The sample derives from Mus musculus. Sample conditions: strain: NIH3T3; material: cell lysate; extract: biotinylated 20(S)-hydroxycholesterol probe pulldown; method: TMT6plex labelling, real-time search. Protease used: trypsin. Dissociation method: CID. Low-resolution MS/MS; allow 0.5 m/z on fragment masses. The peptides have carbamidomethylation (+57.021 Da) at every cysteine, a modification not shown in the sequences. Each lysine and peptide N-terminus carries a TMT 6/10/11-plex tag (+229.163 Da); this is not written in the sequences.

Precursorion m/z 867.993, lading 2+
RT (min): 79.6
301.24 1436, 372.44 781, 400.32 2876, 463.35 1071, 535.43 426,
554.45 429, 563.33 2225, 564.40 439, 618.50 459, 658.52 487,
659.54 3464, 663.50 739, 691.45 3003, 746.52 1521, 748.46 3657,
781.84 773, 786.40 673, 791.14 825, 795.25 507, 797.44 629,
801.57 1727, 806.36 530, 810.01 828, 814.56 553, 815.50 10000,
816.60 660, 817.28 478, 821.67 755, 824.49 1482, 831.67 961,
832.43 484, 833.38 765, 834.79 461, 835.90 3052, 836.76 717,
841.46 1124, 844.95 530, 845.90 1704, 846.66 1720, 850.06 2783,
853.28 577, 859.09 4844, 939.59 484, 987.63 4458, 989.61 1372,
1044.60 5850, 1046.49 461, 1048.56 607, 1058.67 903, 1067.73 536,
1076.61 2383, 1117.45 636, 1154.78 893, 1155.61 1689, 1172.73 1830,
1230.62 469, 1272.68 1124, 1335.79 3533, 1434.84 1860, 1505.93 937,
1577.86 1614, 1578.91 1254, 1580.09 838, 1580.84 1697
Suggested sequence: AVYQGPGSSPVKS
Posterior probability: 99%
PTMs: only the fixed ones | Molecular formula: C72[13C]8H129N17[15N]2O23 | Explained intensity: 64% | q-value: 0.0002 | Protein match: Catechol O-methyltransferase (Comt, O88587) | Protein's organism: Mus musculus | Measured neutral mass: 1733.971 Da
Labelled peaks: 815.50 b12 2+ or y6-H2O; 1044.60 y9; 859.09 p-H2O 2+; 987.63 y8; 748.46 b5; 1335.79 y11; 659.54 y4; 691.45 b4; 400.32 b2; 1076.61 b9; 563.33 b3; 1434.84 y12; 1172.73 y10; 1155.61 b10-H2O; 746.52 y5; 301.24 b1; 989.61 b8; 1272.68 b11; 463.35 y2; 1058.67 b9-H2O; 1154.78 y10-H2O; 372.44 a2; 663.50 a4; 1048.56 a9; 564.40 b3 iso1; 535.43 a3